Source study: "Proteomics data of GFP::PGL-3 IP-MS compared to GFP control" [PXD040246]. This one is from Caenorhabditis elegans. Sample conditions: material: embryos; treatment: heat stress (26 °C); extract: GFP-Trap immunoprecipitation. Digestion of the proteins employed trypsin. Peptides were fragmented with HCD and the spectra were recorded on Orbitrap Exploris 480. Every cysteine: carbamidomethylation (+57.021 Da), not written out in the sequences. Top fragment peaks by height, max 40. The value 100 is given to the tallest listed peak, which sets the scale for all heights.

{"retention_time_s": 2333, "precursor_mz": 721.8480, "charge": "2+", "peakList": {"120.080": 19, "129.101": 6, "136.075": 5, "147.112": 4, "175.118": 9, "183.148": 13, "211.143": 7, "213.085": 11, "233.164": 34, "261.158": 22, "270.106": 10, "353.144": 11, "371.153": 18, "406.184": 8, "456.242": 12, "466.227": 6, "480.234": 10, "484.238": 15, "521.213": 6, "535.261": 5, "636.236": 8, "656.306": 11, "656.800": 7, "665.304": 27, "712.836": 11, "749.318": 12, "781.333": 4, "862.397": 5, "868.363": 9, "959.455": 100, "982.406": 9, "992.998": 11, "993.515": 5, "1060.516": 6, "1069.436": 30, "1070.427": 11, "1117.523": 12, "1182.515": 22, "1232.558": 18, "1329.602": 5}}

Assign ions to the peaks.
y1 at 175.118; y3 at 406.184; y4 at 521.213; y5 at 636.236; y6 at 749.318; y7 at 862.397; y8 at 959.455; y8++ at 480.234; y10 at 1117.523; y11 at 1232.558; y12 at 1329.602; y12++ at 665.304; b2 at 211.143; b5 at 484.238; y12-H2O++ at 656.306; b5-H2O at 466.227; a2 at 183.148; a5 at 456.242; precursor-H2O++ at 712.836; int PD at 213.085; int PDG at 270.106; int PDGT at 371.153

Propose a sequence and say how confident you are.
- LPDGTPLLDDCAR (prob. 0.99)

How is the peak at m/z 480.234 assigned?
m/z 480.234: y8++, the last 8 residues (PLLDDCAR), charge 2+.

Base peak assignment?
The signal at m/z 959.455 corresponds to y8, namely the last 8 residues (PLLDDCAR), charge 1+.